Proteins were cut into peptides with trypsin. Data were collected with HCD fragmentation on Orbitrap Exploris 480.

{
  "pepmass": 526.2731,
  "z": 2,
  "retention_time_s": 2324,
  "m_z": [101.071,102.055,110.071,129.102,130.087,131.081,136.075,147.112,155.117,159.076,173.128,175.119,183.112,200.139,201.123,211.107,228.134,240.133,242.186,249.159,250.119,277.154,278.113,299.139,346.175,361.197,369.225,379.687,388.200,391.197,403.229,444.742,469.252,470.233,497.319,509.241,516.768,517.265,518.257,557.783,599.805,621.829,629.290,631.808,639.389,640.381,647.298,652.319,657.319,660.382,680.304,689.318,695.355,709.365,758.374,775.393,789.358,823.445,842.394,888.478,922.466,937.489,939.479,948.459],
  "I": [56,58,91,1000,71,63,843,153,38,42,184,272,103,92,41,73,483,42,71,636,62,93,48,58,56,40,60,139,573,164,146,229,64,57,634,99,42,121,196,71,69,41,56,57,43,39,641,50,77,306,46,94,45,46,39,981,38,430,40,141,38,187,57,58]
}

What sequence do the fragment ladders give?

With a charge of 2+, the precursor at m/z 526.2731 amounts to 1050.532 Da as a neutral molecule.

Stepping through the y ions from the C-terminus, beginning from water plus a proton (19.018):
y1 175.119: +156.101 = R
y3 403.229: +228.110 = maybe D + L/I, or E + V, or M + P; order not shown
y4 518.257: +115.028 = D
y5 647.298: +129.041 = E
y6 775.393: +128.095 = K
y7 888.478: +113.085 = L/I
Intact peptide (MH+) less the final y ion: 163.06 = Y

So far the sequence reads YLKED{228.110}R, with masses in place of the unread parts. Any L could be I.

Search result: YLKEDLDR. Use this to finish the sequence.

228.110 = LD (calculated 228.111)
Its calculated mass is 1050.535 Da, and the precursor gives 1050.532.

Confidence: 99%
Peak identities: immonium E = 102.055 | immonium Y = 136.075 | y1 = 175.119 | internal-LK = 242.186 | a2 = 249.159 | b2 = 277.154 | y6-17^2+ = 379.687 | y6^2+ = 388.200 | y3 = 403.229 | y7^2+ = 444.742 | precursor-18^2+ = 517.265 | y4 = 518.257 | y5-18 = 629.290 | y5 = 647.298 | y6-17 = 758.374 | y6 = 775.393 | y7 = 888.478